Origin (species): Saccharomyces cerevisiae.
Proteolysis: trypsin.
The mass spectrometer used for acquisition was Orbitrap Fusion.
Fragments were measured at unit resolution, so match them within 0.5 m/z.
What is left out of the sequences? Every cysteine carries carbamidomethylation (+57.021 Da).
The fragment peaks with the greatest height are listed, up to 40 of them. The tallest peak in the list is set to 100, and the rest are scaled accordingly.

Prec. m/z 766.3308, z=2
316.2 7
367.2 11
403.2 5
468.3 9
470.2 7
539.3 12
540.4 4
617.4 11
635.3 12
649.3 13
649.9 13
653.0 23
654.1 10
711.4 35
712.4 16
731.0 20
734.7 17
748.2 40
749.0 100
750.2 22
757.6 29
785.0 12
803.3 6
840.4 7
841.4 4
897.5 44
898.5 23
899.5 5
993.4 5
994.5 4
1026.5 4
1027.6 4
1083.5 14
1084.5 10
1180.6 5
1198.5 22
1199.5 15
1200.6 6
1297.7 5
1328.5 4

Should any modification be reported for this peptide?
Yes, the peptide is modified: formylation on S4.

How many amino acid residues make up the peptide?
Residues: 15.

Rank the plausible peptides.
FSVS[Formyl]GEGEGDATYGK (prob. 90%)

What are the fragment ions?
m/z 316.2: b3-H2O
m/z 367.2: y3
m/z 468.3: y4
m/z 539.3: y5
m/z 540.4: y5 M+1
m/z 617.4: b6-H2O
m/z 635.3: b6
m/z 649.3: y13++
m/z 711.4: y7
m/z 712.4: y7 M+1
m/z 757.6: prec-H2O++
m/z 803.3: b8-H2O
m/z 840.4: y8
m/z 841.4: y8 M+1
m/z 897.5: y9
m/z 898.5: y9 M+1
m/z 993.4: b10
m/z 994.5: b10 M+1
m/z 1026.5: y10
m/z 1083.5: y11
m/z 1084.5: y11 M+1
m/z 1180.6: y12-H2O
m/z 1198.5: y12
m/z 1199.5: y12 M+1
m/z 1297.7: y13
m/z 1328.5: b13

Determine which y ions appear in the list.
y3, y4, y5, y7, y8, y9, y10, y11, y12 and y13.

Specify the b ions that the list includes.
b6, b10 and b13.